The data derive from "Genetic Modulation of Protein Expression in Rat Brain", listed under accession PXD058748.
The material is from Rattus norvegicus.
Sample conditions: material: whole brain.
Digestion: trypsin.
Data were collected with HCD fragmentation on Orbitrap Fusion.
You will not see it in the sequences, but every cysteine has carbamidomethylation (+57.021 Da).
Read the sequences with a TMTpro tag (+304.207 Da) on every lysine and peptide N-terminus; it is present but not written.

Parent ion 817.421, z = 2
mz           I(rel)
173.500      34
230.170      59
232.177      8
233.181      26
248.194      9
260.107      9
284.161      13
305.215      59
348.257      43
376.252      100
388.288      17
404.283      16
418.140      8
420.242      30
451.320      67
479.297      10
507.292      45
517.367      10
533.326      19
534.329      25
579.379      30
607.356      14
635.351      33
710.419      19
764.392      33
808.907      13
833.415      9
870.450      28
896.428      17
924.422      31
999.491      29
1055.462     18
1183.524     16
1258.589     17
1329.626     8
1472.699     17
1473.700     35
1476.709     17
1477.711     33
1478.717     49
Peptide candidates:
1. AMQECMQK (prob. 99%)
Formula: C55[13C]14H118N14[15N]4O20S3 | Calculated mass: 1632.8283 Da | Explained intensity: 59% | Bond coverage: 7 of 7 | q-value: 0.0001
Marked peaks:
b1+: 376.252
y1+: 451.320
tag ion: 305.215
b2+: 507.292
a1+: 348.257
b3+: 635.351
b4+: 764.392
b5+: 924.422
y2+: 579.379
y5+: 999.491
y4+: 870.450
y3+: 710.419
b6+: 1055.462
a5+: 896.428
y7+: 1258.589
b7+: 1183.524
a3+: 607.356
precursor-NH3++: 808.907
a2+: 479.297
int(MQ): 260.107
int(QEC): 418.140